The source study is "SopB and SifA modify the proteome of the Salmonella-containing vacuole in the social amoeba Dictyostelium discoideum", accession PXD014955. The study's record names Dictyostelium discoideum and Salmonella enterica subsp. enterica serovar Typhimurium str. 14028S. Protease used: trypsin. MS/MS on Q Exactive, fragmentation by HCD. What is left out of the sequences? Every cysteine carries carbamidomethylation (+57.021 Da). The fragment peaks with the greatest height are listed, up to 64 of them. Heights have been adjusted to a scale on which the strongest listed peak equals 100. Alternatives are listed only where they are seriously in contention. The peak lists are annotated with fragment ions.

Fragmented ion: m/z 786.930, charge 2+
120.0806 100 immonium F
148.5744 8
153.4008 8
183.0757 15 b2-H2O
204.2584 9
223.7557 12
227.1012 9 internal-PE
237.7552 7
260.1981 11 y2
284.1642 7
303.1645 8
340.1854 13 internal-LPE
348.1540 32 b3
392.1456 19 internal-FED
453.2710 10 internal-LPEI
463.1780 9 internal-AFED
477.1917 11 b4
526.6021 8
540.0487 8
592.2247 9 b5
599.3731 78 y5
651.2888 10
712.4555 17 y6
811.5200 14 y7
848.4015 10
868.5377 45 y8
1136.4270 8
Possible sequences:
- (ac)-SAFEDLGVLPEIIK (confidence 99%)
Mods: acetylation on the N-terminus
Intensity explained: 79%
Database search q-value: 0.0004
From protein: Probable ATP-dependent RNA helicase ddx1 (ddx1, Q55CP6)
Position in protein: 2-15
Measured neutral mass: 1571.845 Da
Residues whose order the peaks leave open: S1-F3, P10-I12, I13-K14